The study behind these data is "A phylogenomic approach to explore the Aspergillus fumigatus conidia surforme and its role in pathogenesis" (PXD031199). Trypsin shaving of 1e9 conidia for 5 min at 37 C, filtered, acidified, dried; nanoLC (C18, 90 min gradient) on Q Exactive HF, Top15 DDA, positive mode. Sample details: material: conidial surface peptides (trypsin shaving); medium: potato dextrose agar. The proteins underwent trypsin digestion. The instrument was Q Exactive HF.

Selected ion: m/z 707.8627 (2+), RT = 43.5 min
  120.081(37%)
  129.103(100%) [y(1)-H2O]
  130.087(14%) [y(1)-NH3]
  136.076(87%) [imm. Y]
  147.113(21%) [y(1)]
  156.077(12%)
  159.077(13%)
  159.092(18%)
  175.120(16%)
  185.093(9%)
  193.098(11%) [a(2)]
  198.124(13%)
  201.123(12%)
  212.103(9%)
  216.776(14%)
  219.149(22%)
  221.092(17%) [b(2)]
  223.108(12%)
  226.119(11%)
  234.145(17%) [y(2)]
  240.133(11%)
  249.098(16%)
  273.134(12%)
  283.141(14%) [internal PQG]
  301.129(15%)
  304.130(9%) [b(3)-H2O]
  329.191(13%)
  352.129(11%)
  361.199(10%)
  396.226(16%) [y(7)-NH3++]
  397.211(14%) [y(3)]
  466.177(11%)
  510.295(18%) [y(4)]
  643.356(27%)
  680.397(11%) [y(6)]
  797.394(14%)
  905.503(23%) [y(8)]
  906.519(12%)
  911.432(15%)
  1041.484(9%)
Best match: YGTTSPQGILYSK
Match probability: 99%
Chemical formula: C64H99N15O21
Error: -2.2 ppm
Explained intensity: 50%
Bond coverage: 7 of 12
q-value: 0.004
Measured neutral mass: 1413.711 Da